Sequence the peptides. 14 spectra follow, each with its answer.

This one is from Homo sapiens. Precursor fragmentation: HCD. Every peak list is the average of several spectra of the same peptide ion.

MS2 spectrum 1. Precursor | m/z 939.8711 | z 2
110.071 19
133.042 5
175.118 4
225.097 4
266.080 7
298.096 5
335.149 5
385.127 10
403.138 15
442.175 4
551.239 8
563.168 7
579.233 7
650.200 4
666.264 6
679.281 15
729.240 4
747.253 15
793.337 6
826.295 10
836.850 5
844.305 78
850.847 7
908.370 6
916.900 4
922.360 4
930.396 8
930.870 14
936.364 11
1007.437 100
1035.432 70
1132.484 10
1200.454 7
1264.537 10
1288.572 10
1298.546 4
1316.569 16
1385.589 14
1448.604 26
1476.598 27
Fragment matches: 110.071 = immonium H, 133.042 = immonium C(cam), 225.097 = internal HS, 266.080 = y2, 298.096 = internal C(+57.02)H, 385.127 = y3-18, 403.138 = y3, 442.175 = internal PPSC(+57.02), 563.168 = y4, 579.233 = internal PPSC(+57.02)H, 650.200 = y5, 666.264 = internal PPSC(+57.02)HS, 679.281 = b6, 729.240 = y6-18, 747.253 = y6, 826.295 = y7-18, 844.305 = y7, 850.847 = b15^2, 908.370 = a8, 930.870 = prec-18^2, 936.364 = b8, 1007.437 = a9, 1035.432 = b9, 1132.484 = b10, 1200.454 = y10, 1288.572 = a12, 1298.546 = b12-18, 1316.569 = b12, 1448.604 = a13, 1476.598 = b13
Candidates, best first:
1) TSC(+57.02)SSRPC(+57.02)VPPSC(+57.02)HSC(+57.02), secure, 99%
PTMs: carbamidomethylation on C3, carbamidomethylation on C8, carbamidomethylation on C13 and carbamidomethylation on C16; Molecular formula: C71H115N25O27S4; Monoisotopic mass: 1877.7277 Da; Protein match: Keratin, type I cuticular Ha1 (KRT31, Q15323); Position in protein: 14-29

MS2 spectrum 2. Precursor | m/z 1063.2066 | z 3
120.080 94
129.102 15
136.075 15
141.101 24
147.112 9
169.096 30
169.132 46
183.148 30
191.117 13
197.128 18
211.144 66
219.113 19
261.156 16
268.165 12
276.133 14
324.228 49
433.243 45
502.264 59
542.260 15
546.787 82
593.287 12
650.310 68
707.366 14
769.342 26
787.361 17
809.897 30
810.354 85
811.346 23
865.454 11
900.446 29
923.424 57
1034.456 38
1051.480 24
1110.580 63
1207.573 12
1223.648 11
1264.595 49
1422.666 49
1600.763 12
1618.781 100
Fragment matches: 120.080 = immonium F, 129.102 = y1-18, 147.112 = y1, 169.132 = internal PV-28, 183.148 = a2, 191.117 = internal AF-28, 197.128 = internal PV, 211.144 = b2, 219.113 = internal AF, 276.133 = internal FQ, 324.228 = b3, 542.260 = internal PSQSAA, 593.287 = y7, 650.310 = y8, 809.897 = y18^2, 923.424 = y10, 1034.456 = y11-17, 1051.480 = y11, 1110.580 = b12, 1207.573 = y13, 1223.648 = b13, 1264.595 = y14, 1422.666 = y16, 1600.763 = y18-18, 1618.781 = y18
Candidates, best first:
1) PIIPSQSAASSAIAFQPVGTGGVQLC(+57.02)GGGSTGSK, probable, 90%
PTMs: carbamidomethylation on C26; Molecular formula: C136H223N39O47S; Monoisotopic mass: 3186.5979 Da; Protein match: Corneodesmosin (CDSN, Q15517); Position in protein: 355-388

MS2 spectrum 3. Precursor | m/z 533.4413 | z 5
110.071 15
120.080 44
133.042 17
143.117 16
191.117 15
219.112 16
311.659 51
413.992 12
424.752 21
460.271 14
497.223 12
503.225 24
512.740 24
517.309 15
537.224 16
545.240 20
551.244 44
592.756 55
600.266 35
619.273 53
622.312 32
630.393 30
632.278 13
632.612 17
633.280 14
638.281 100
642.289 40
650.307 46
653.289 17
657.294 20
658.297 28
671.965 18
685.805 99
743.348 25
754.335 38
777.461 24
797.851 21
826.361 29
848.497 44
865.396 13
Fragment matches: 110.071 = immonium H, 120.080 = immonium F, 133.042 = a1, 503.225 = y14^3, 512.740 = y10^2, 537.224 = b4, 551.244 = y16^3, 592.756 = y11^2, 600.266 = y17^3, 619.273 = y18^3, 622.312 = a5, 633.280 = b5-17, 638.281 = y19^3, 642.289 = y12^2, 650.307 = b5, 671.965 = y20^3, 685.805 = y13^2, 754.335 = y14^2, 797.851 = y15^2, 826.361 = y16^2, 865.396 = b8
Candidates, best first:
1) C(+57.02)YRGLTGGFGSHSVC(+57.02)GGFRAGSC(+57.02)GR, secure, 99%
PTMs: carbamidomethylation on C1, carbamidomethylation on C15 and carbamidomethylation on C23; Molecular formula: C109H167N39O34S3; Monoisotopic mass: 2662.1700 Da

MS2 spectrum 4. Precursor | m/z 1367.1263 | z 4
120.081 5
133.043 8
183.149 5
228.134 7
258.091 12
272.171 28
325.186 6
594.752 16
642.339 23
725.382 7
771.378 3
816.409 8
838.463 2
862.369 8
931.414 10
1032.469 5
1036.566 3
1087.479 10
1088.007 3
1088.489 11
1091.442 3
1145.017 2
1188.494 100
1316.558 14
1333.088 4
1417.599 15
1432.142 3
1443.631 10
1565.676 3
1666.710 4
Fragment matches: 120.081 = immonium F, 133.043 = a1, 228.134 = internal LN, 258.091 = b2, 272.171 = y2, 594.752 = y9^2, 642.339 = y5, 771.378 = y6, 862.369 = b7, 931.414 = y7, 1087.479 = b9, 1088.007 = b18^2, 1088.489 = b9 iso1, 1091.442 = y8, 1145.017 = b19^2, 1188.494 = y9, 1316.558 = y10, 1417.599 = y11, 1443.631 = b12
Candidates, best first:
1) C(+57.02)PPPC(+57.02)HIPQPC(+57.02)VPTC(+57.02)FLLNSC(+57.02)QPTPGLETLNLTTFTQPC(+57.02)C(+57.02)EPC(+57.02)LPR, probable, 90%
PTMs: carbamidomethylation on C1, carbamidomethylation on C5, carbamidomethylation on C11, carbamidomethylation on C15, carbamidomethylation on C21, carbamidomethylation on C39, carbamidomethylation on C40 and carbamidomethylation on C43; Molecular formula: C234H366N64O71S8; Monoisotopic mass: 5464.4762 Da

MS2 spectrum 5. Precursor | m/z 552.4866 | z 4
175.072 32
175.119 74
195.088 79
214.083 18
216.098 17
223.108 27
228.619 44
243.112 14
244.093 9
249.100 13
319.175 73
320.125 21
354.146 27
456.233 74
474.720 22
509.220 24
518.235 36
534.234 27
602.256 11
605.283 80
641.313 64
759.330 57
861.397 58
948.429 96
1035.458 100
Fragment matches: 175.072 = b2, 175.119 = y1, 195.088 = internal HG, 216.098 = internal SQ, 228.619 = y4^2, 319.175 = y3, 320.125 = b3-18, 456.233 = y4, 474.720 = y9^2, 518.235 = y10^2, 641.313 = y6, 759.330 = y16^2, 861.397 = y8, 948.429 = y9, 1035.458 = y10
Candidates, best first:
1) SSYSQHGSGSGHSSGYGQHGSR, probable, 90%
PTMs: none; Molecular formula: C88H127N33O35; Monoisotopic mass: 2205.9172 Da; Protein match: Hornerin (HRNR, Q86YZ3)

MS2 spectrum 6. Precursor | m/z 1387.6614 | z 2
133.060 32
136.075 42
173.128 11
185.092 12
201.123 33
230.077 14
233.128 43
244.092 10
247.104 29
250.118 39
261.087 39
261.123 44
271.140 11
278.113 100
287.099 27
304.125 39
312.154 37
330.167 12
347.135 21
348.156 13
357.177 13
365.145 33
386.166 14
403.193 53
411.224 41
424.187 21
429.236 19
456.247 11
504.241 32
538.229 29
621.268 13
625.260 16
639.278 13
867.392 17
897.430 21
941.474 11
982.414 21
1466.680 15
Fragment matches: 133.060 = y1, 136.075 = immonium Y, 173.128 = internal TV-28, 185.092 = internal SP, 201.123 = internal TV, 230.077 = y2-17, 233.128 = internal PY-28, 244.092 = internal DQ, 247.104 = y2, 250.118 = a2, 261.087 = b2-17, 261.123 = internal PY, 271.140 = internal VGN, 278.113 = b2, 287.099 = y3-17, 304.125 = y3, 312.154 = internal TID-18, 330.167 = internal TID, 347.135 = b3-18, 348.156 = internal YSP, 357.177 = internal DQI, 365.145 = b3, 386.166 = y4-17, 403.193 = y4, 424.187 = internal PYY, 429.236 = internal VDLT, 456.247 = internal DQIV, 504.241 = y5, 538.229 = internal PYYN, 625.260 = b5, 639.278 = internal PYYNT
Candidates, best first:
1) NYSPYYNTIDDLKDQIVDLTVGNN, probable, 90%
PTMs: none; Molecular formula: C122H184N30O44; Monoisotopic mass: 2773.3083 Da; Protein match: Keratin, type I cytoskeletal 9 (KRT9, P35527); Position in protein: 200-223

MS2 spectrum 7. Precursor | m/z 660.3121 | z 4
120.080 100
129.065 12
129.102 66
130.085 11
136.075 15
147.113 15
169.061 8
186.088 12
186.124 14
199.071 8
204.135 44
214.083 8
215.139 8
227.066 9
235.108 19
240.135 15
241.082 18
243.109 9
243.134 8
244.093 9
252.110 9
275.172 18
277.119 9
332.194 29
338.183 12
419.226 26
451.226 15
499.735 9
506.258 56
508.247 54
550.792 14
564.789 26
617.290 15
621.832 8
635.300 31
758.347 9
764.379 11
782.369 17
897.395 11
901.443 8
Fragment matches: 120.080 = immonium F, 129.065 = internal GA, 129.102 = y1-18, 130.085 = y1-17, 136.075 = immonium Y, 147.113 = y1, 186.088 = internal GQ, 186.124 = y2-18, 204.135 = y2, 215.139 = internal EI-28, 240.135 = b2-18, 243.109 = internal GGQ, 243.134 = internal EI, 244.093 = internal EGG, 252.110 = internal HN, 275.172 = y3, 277.119 = internal FE, 332.194 = y4, 419.226 = y5, 451.226 = b7^2, 499.735 = b8-17^2, 506.258 = y6, 508.247 = b8^2, 564.789 = b9^2, 617.290 = y7-18, 635.300 = y7, 764.379 = b6, 782.369 = y8, 897.395 = y9, 901.443 = b7
Candidates, best first:
1) KEIETYHNLLEGGQEDFESSGAGK, secure, 99%
PTMs: none; Molecular formula: C113H172N30O43; Monoisotopic mass: 2637.2195 Da; Protein match: Keratin, type I cytoskeletal 9 (KRT9, P35527); Position in protein: 449-472

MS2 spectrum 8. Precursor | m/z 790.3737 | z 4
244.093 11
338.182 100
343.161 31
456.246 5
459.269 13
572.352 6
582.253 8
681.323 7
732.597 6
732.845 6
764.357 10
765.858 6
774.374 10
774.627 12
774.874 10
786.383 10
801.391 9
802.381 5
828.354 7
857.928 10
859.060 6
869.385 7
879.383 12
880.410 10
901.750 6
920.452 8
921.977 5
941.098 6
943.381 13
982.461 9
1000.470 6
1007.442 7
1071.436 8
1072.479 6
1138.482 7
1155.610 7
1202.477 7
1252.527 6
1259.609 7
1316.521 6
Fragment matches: 244.093 = internal DQ, 338.182 = y2, 343.161 = b3, 456.246 = b4, 582.253 = y4, 681.323 = y5, 764.357 = y6-64, 774.374 = prec-64^4, 774.627 = prec-64^4 iso1, 774.874 = prec-64^4 iso2, 786.383 = b7, 801.391 = b14^2, 828.354 = y6, 857.928 = b15^2, 859.060 = y21^3, 879.383 = y7-64, 901.750 = y22^3, 921.977 = b16^2, 941.098 = b24^3, 943.381 = y7, 1007.442 = y8-64, 1071.436 = y8, 1138.482 = y9-64, 1202.477 = y9, 1252.527 = y10-64, 1316.521 = y10
Candidates, best first:
1) VDQLKSDQSRLDSELKNMQDM(+15.99)VEDYR, secure, 99%
PTMs: oxidation on M21; Molecular formula: C129H212N38O50S2; Monoisotopic mass: 3157.4656 Da; Protein match: Keratin, type II cytoskeletal 1 (KRT1, P04264); Position in protein: 242-267

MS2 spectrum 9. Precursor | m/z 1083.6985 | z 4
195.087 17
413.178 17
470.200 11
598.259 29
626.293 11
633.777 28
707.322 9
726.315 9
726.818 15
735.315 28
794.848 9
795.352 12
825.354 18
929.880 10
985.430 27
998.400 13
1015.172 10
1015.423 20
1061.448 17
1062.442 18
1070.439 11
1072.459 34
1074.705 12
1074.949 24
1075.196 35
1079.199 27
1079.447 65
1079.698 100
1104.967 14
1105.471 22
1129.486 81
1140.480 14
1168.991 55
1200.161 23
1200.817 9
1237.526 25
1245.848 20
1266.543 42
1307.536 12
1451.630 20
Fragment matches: 195.087 = internal HG, 413.178 = b4, 470.200 = b5, 598.259 = b6, 626.293 = y6, 633.777 = y13^2, 707.322 = a7, 726.315 = y15^2, 726.818 = y15^2 iso1, 735.315 = b7, 794.848 = y16^2, 795.352 = y16^2 iso1, 825.354 = y26^3, 929.880 = b19^2, 985.430 = y10, 998.400 = b20^2, 1061.448 = y22^2, 1062.442 = b22^2, 1072.459 = y11, 1079.199 = prec-18^4, 1079.447 = prec-17^4, 1079.698 = prec-17^4 iso1, 1104.967 = y23^2, 1105.471 = y23^2 iso1, 1129.486 = y12, 1140.480 = y24^2, 1168.991 = y25^2, 1237.526 = y26^2, 1266.543 = y13, 1451.630 = y15
Candidates, best first:
1) SSTHGQHGSTSGQSSSC(+57.02)GQHGASSGQSSSHGQHGSGSSQSSGYGR, probable, 90%
PTMs: carbamidomethylation on C17; Molecular formula: C164H251N65O73S; Monoisotopic mass: 4330.7647 Da; Protein match: Hornerin (HRNR, Q86YZ3)

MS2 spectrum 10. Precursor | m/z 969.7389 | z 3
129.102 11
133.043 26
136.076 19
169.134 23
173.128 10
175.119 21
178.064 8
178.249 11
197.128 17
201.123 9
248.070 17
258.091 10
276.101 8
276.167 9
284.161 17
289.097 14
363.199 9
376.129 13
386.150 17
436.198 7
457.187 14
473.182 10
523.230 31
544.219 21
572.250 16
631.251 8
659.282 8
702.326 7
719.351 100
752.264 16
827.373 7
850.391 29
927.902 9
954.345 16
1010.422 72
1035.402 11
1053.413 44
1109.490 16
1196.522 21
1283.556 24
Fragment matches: 133.043 = immonium C(cam), 136.076 = immonium Y, 169.134 = internal VP-28, 175.119 = y1, 197.128 = internal VP, 248.070 = internal SC(+57.02), 258.091 = internal PC(+57.02), 276.167 = y2, 284.161 = internal PVS, 289.097 = internal C(+57.02)Q, 376.129 = internal SC(+57.02)Q, 386.150 = internal PC(+57.02)Q, 436.198 = y3, 457.187 = internal PC(+57.02)QA, 473.182 = b4, 523.230 = y4, 544.219 = b5, 572.250 = internal PVSC(+57.02)Q, 631.251 = b6, 659.282 = internal PVSC(+57.02)QS, 702.326 = y6-17, 719.351 = y6, 850.391 = y7, 927.902 = y16^2, 954.345 = b8, 1010.422 = y8, 1035.402 = b9-18, 1053.413 = b9, 1109.490 = y9, 1196.522 = y10, 1283.556 = y11
Candidates, best first:
1) SPC(+57.02)QASC(+57.02)YVPVSC(+57.02)QSSVC(+57.02)MPVSC(+57.02)TR, secure, 99%
PTMs: carbamidomethylation on C3, carbamidomethylation on C7, carbamidomethylation on C13, carbamidomethylation on C18 and carbamidomethylation on C23; Molecular formula: C115H187N35O41S6; Monoisotopic mass: 2906.1948 Da; Protein match: Keratin-associated protein 12-3 (KRTAP12-3, P60328); Position in protein: 18-42

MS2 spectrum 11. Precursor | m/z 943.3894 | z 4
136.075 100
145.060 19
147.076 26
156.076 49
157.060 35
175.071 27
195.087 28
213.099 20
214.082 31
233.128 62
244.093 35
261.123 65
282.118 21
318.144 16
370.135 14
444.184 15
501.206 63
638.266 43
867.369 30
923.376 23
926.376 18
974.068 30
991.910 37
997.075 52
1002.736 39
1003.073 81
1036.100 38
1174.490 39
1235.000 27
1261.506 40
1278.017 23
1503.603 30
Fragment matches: 136.075 = immonium Y, 145.060 = internal SG, 147.076 = a2, 156.076 = y1, 157.060 = b2-18, 175.071 = b2, 195.087 = y2-18, 213.099 = y2, 233.128 = internal PY-28, 244.093 = b3-18, 261.123 = internal PY, 282.118 = y3-18, 318.144 = internal GPY, 444.184 = y5, 501.206 = y6, 638.266 = y7, 867.369 = y9, 923.376 = y19^2, 991.910 = y20^2, 1002.736 = y31^3, 1003.073 = y31^3 iso1, 1174.490 = y12, 1261.506 = y13, 1278.017 = y26^2, 1503.603 = y31^2
Candidates, best first:
1) SSSSGPYVSGSGYSSGFGHHESSSGHSSGYTQHGSGSGH, probable, 90%
PTMs: none; Molecular formula: C155H216N50O62; Monoisotopic mass: 3769.5286 Da

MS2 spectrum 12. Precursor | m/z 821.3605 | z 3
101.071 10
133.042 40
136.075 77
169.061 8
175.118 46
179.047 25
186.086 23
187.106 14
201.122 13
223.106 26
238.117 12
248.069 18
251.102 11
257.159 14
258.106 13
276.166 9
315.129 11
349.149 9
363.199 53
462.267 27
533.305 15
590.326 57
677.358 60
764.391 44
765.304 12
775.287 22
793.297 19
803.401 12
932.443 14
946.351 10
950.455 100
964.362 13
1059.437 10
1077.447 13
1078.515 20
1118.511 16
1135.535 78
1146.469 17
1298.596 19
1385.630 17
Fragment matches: 101.071 = immonium Q, 133.042 = immonium C(cam), 136.075 = immonium Y, 175.118 = y1, 186.086 = internal GQ, 187.106 = internal VS, 201.122 = internal IS, 223.106 = internal SY-28, 248.069 = b2, 251.102 = internal SY, 258.106 = internal QE, 276.166 = y2, 315.129 = internal GQE, 349.149 = internal YGQ, 363.199 = y3, 462.267 = y4, 533.305 = y5, 590.326 = y6, 677.358 = y7, 764.391 = y8, 765.304 = a8, 775.287 = b8-18, 793.297 = b8, 803.401 = y9-18, 932.443 = y10-18, 946.351 = b11-18, 950.455 = y10, 964.362 = b11, 1059.437 = b12-18, 1077.447 = b12, 1078.515 = y11, 1118.511 = y12-17, 1135.535 = y12, 1146.469 = b13-18, 1298.596 = y13, 1385.630 = y14
Candidates, best first:
1) SC(+57.02)GTGC(+57.02)GIGGGISYGQEGSSGAVSTR, secure, 99%
PTMs: carbamidomethylation on C2 and carbamidomethylation on C6; Molecular formula: C96H156N32O40S2; Monoisotopic mass: 2461.0598 Da; Protein match: Keratin-associated protein 1-5 (KRTAP1-5, Q9BYS1); Position in protein: 90-115

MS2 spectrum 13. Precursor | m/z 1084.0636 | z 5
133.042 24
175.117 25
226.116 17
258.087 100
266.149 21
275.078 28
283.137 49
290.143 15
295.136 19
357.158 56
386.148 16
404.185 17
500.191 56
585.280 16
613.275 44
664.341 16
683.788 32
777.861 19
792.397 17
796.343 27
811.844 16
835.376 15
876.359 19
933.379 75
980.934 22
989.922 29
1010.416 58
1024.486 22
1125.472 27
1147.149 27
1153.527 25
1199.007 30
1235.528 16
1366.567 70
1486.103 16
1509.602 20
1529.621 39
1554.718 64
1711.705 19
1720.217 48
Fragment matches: 133.042 = immonium C(cam), 175.117 = y1, 226.116 = internal PGA, 258.087 = b2, 275.078 = internal C(+57.02)N, 283.137 = internal PAN, 290.143 = y2, 357.158 = b3, 386.148 = internal PGAC(+57.02), 404.185 = y3, 500.191 = internal PGAC(+57.02)N, 613.275 = internal PGAC(+57.02)NI, 664.341 = y5, 683.788 = b12^2, 777.861 = y13^2, 792.397 = y6, 796.343 = b15^2, 876.359 = b16^2, 933.379 = b17^2, 989.922 = b18^2, 1024.486 = y8, 1153.527 = y9, 1366.567 = b12, 1554.718 = y13
Candidates, best first:
1) PC(+57.02)VPPSC(+57.02)HGC(+57.02)TLPGAC(+57.02)NIPANVSNC(+57.02)NWFC(+57.02)EGSFNGSEKETMQFLNDR, probable, 90%
PTMs: carbamidomethylation on C2, carbamidomethylation on C7, carbamidomethylation on C10, carbamidomethylation on C16, carbamidomethylation on C25 and carbamidomethylation on C29; Molecular formula: C226H339N67O75S7; Monoisotopic mass: 5415.2817 Da; Protein match: Keratin, type I cuticular Ha3-I (KRT33A, O76009); Position in protein: 20-66

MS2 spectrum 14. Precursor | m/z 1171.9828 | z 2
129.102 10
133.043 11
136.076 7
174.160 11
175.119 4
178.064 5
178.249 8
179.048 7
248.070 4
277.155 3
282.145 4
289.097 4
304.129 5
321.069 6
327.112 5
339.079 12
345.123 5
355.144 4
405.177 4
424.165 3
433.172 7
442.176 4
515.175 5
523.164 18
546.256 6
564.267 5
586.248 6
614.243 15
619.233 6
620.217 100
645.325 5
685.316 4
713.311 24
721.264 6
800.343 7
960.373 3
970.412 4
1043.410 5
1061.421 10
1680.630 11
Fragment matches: 133.043 = immonium C(cam), 136.076 = immonium Y, 179.048 = y1, 248.070 = internal SC(+57.02), 277.155 = internal YL, 282.145 = internal PPS, 321.069 = y2-18, 327.112 = internal PSC(+57.02)-18, 339.079 = y2, 345.123 = internal PSC(+57.02), 355.144 = internal PPC(+57.02), 442.176 = internal PPSC(+57.02), 515.175 = internal PPC(+57.02)C(+57.02), 523.164 = y4, 614.243 = internal PPC(+57.02)C(+57.02)V, 620.217 = y5, 645.325 = b6-18, 713.311 = internal PPC(+57.02)C(+57.02)VV, 721.264 = y6, 1680.630 = y14
Candidates, best first:
1) VEGTYLPPC(+57.02)C(+57.02)VVSC(+57.02)TPPSC(+57.02)C(+57.02), probable, 90%
PTMs: carbamidomethylation on C9, carbamidomethylation on C10, carbamidomethylation on C14, carbamidomethylation on C19 and carbamidomethylation on C20; Molecular formula: C96H151N25O33S5; Monoisotopic mass: 2341.9510 Da; Protein match: Keratin-associated protein 1-5 (KRTAP1-5, Q9BYS1); Position in protein: 125-144